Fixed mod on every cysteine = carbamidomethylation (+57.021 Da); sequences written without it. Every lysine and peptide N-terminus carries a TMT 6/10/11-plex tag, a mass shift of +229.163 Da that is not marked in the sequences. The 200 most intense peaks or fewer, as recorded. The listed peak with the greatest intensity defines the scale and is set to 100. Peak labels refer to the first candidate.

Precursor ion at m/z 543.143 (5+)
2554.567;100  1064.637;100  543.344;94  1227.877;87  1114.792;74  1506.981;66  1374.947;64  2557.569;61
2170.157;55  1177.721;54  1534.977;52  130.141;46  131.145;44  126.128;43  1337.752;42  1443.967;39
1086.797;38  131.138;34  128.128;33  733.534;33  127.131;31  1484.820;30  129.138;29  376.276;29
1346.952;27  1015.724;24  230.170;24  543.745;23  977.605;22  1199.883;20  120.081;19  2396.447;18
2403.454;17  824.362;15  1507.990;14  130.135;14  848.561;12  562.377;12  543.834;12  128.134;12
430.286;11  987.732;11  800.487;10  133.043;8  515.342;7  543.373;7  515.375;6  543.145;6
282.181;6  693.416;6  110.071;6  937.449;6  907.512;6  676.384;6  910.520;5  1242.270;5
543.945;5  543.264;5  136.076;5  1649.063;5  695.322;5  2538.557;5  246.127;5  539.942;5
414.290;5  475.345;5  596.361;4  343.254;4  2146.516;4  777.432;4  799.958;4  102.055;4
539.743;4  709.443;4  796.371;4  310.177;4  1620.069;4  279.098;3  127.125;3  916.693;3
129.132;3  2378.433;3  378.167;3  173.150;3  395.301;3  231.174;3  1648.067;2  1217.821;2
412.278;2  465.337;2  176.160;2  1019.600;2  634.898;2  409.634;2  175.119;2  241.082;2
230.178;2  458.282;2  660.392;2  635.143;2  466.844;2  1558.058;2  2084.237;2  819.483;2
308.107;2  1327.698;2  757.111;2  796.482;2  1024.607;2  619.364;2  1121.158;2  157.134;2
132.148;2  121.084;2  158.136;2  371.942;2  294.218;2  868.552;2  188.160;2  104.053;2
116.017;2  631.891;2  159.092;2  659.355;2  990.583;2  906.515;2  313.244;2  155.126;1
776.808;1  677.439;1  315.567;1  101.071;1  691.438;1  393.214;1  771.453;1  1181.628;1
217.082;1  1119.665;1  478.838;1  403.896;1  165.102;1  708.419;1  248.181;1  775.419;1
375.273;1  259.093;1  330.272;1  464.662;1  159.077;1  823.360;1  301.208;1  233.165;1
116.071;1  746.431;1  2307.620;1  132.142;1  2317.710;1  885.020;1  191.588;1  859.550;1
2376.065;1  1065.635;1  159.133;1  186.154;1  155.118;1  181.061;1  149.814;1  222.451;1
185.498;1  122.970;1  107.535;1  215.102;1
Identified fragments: 376.276 is y1 +K, 733.534 is y2 +K, 848.561 is y3 +D, 977.605 is y4 +E, 1064.637 is y5 +S, 1177.721 is y6 +L, 1337.752 is y7 +C, 1484.820 is y8 +F, 294.218 is b1^2 +K, 315.567 is b2^3 +K, 1015.724 is b3 +A, 1114.792 is b4 +V, 1227.877 is b5 +L, 1374.947 is b6 +F, 1534.977 is b7 +C, 1648.067 is b8 +L, 660.392 is b11^3 +SED, 916.693 is a2, 987.732 is a3, 1086.797 is a4, 1199.883 is a5, 1346.952 is a6, 1506.981 is a7, 1620.069 is a8, 539.743 is precursor-NH3^5, 543.145 is precursor^5, 217.082 is int SE, 308.107 is int FC, 102.055 is Imm-E, 120.081 is Imm-F, 133.043 is Imm-C(cam), 230.170 is intact tag, 126.128 is tag reporter, 127.125 is tag reporter, 127.131 is tag reporter, 128.128 is tag reporter, 128.134 is tag reporter, 129.132 is tag reporter, 129.138 is tag reporter, 130.135 is tag reporter, 130.141 is tag reporter, 131.138 is tag reporter, 131.145 is tag reporter, 121.084 is Imm-F+i, 132.142 is tag reporter+i, 132.148 is tag reporter+i, 231.174 is intact tag+i, 539.942 is precursor-NH3^5+i, 1065.635 is y5+i, 1507.990 is a7+i
Peptide call: KKAVLFCLSEDKK
Confidence in the match: 99%
PTMs: only the fixed ones; Formula: C110[13C]20H220N23[15N]5O30S; Theoretical neutral mass: 2710.6794 Da; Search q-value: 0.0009; Protein: Cofilin-1 (CFL1, P23528); Position in protein: 33-45; Protein's organism: Homo sapiens

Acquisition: Sample organism: Homo sapiens. Experimental condition: material: esophageal biopsy; multiplexed: Barrett's esophagus, paired adjacent normal and non-Barrett's control biopsies. Proteins were subjected to digestion with trypsin. Source instrument: Q Exactive HF-X. Charge deconvolution was applied to those fragments whose charge was readable.